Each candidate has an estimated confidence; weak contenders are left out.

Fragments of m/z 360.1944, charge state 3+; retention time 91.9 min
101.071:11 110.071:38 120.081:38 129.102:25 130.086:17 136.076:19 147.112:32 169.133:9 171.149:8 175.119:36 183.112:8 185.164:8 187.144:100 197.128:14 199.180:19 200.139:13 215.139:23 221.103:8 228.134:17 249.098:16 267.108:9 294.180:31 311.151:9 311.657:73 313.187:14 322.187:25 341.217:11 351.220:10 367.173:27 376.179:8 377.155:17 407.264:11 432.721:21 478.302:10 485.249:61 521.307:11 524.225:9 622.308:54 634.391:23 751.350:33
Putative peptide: TLLEHYFR
Assignment confidence: almost certain
Could also be: nothing close
Calculated monoisotopic mass: 1077.5607 Da | Precursor error: +0.6 ppm | Bonds covered: 6 of 7 | Order not shown by the fragments: T1-L2
Marked peaks: 110.071 H immonium, 120.081 F immonium, 136.076 Y immonium, 175.119 y1+, 187.144 a2+, 197.128 b2-H2O+, 215.139 b2+, 249.098 int EH-H2O, 267.108 int EH, 311.657 y4++, 322.187 y2+, 367.173 y5-H2O++, 376.179 y5++, 432.721 y6++, 485.249 y3+, 622.308 y4+, 751.350 y5+

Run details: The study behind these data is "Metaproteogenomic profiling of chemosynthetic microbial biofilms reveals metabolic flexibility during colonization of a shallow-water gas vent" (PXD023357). Sample conditions: organism: microbial mat metagenome (Epsilon- and Gammaproteobacteria); material: filamentous microbial biofilm; setting: shallow-water marine gas vent, about 3 m depth; extract: total protein, Laemmli buffer and urea, in-gel trypsin digest; method: label-free nanoLC-MS/MS, C18, Q Exactive HF, data-dependent acquisition. Protease used: trypsin.